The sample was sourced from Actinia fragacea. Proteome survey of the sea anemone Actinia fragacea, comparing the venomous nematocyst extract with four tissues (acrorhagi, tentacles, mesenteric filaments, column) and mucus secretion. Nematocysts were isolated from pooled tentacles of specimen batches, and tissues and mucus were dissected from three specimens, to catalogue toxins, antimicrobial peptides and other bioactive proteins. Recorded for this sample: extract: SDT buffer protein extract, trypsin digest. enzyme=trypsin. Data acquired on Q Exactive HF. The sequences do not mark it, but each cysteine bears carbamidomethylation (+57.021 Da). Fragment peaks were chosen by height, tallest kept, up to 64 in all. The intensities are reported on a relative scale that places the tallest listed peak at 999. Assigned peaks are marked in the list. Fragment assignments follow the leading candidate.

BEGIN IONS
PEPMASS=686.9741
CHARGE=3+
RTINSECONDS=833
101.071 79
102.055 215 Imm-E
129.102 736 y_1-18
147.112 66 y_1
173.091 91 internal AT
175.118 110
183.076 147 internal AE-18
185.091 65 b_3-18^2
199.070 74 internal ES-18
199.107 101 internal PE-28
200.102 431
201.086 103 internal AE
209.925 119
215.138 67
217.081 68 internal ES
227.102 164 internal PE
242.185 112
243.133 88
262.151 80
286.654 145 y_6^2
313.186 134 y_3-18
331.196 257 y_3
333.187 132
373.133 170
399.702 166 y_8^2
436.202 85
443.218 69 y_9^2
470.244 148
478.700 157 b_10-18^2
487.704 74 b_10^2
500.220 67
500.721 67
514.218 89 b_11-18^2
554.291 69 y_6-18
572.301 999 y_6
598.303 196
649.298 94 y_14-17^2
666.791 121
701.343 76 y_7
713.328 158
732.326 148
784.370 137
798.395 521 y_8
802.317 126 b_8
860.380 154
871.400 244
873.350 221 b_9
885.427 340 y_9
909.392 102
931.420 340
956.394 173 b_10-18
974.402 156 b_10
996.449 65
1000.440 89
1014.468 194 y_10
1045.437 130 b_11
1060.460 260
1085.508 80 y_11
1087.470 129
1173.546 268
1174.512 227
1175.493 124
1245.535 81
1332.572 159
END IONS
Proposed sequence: KEEDGEGGATAESPEPGSPSK - secure
Mods: none
Calculated mass: 2057.9025 Da
Error: -1.0 ppm
Cleavages seen: 10 of 20
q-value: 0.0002
Residues whose order the peaks leave open: K1-G8, P16-S18, P19-S20